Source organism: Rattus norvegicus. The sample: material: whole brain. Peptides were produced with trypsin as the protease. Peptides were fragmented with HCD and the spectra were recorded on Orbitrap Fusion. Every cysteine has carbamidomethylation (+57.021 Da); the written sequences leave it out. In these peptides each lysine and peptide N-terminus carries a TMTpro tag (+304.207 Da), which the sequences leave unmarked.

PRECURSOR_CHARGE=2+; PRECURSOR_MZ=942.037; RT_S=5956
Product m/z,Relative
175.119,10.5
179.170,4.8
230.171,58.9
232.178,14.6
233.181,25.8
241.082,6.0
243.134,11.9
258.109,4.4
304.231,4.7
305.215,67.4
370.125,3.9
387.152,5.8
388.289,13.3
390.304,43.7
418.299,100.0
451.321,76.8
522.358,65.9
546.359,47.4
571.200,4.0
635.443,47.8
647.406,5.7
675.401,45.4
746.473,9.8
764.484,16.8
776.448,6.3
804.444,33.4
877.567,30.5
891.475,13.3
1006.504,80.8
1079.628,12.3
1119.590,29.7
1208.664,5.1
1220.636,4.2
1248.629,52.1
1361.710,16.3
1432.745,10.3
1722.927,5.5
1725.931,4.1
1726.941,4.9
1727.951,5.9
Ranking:
* LQEESDLELAK - 0.99
Mods: only the fixed ones
Molecular formula: C70[13C]14H141N15[15N]4O28
Monoisotopic mass: 1882.0545 Da
Intensity explained: 83%
Backbone bonds with an ion: 10 of 10
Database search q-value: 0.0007
From protein: Eukaryotic translation initiation factor 3 subunit J (Eif3j, A0JPM9)
Ions assigned: 451.321 -> y1 +K | 522.358 -> y2 +A | 635.443 -> y3 +L | 764.484 -> y4 +E | 877.567 -> y5 +L | 1079.628 -> y7 +SD | 1208.664 -> y8 +E | 418.299 -> b1 +L | 546.359 -> b2 +Q | 675.401 -> b3 +E | 804.444 -> b4 +E | 891.475 -> b5 +S | 1006.504 -> b6 +D | 1119.590 -> b7 +L | 1248.629 -> b8 +E | 1361.710 -> b9 +L | 1432.745 -> b10 +A | 746.473 -> y4-H2O | 390.304 -> a1 | 647.406 -> a3 | 776.448 -> a4 | 1220.636 -> a8 | 243.134 -> internal LE | 258.109 -> internal QE | 387.152 -> internal QEE | 305.215 -> intact tag